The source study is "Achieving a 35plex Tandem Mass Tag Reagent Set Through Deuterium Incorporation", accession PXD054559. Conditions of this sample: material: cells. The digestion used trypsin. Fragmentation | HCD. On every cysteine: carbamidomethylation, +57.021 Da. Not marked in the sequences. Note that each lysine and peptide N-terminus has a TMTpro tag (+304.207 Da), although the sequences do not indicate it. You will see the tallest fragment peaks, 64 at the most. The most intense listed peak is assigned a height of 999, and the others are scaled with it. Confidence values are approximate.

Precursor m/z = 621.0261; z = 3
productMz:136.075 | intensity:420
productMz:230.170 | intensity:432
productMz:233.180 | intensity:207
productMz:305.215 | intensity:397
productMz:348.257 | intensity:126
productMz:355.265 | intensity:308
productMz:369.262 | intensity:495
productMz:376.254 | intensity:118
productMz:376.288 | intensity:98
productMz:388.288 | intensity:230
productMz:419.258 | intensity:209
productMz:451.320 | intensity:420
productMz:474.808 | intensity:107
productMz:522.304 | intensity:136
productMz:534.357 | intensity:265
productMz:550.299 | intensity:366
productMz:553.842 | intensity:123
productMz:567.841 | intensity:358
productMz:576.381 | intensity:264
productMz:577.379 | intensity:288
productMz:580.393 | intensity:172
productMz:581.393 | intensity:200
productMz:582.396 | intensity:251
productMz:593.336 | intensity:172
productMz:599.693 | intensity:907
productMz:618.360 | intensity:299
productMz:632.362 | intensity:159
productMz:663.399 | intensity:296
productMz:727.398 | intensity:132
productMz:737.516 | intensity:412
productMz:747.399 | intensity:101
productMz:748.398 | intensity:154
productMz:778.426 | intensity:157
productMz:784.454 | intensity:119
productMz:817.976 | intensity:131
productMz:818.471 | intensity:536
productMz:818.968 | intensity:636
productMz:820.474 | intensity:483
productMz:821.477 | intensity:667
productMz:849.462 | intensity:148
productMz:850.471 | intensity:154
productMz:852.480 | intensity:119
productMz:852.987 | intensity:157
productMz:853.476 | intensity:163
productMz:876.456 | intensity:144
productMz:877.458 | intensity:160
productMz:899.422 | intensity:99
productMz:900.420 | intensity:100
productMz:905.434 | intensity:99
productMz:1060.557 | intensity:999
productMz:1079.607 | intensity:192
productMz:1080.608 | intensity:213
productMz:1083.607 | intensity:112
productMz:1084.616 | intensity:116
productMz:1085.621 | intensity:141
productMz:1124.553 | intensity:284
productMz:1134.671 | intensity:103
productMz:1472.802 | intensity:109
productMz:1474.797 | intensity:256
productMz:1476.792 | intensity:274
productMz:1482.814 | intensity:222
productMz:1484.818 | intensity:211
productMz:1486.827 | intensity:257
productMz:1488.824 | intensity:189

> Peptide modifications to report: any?
Yes, it is modified: oxidation on M7.

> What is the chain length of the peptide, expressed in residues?
The peptide is 8 residues long.

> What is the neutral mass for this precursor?
Neutral mass = 3 × (m/z − 1.00728) = 1860.056 Da.

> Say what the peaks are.
y1 (451.320) | y3 (727.398) | y7 (1124.553) | b1 (737.516) | b1^2+ (369.262) | b3^2+ (474.808) | b5 (1134.671) | b5^2+ (567.841) | b6^2+ (632.362) | y2-64 (534.357) | y3-64 (663.399) | y4-64 (778.426) | y5-64 (849.462) | y7-64 (1060.557) | precursor-64^3+ (599.693) | intact tag (305.215) | y5-64 13C (850.471)

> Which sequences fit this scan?
KPNADEM[Oxidation]K
Confidence: 99%
Not ruled out: none found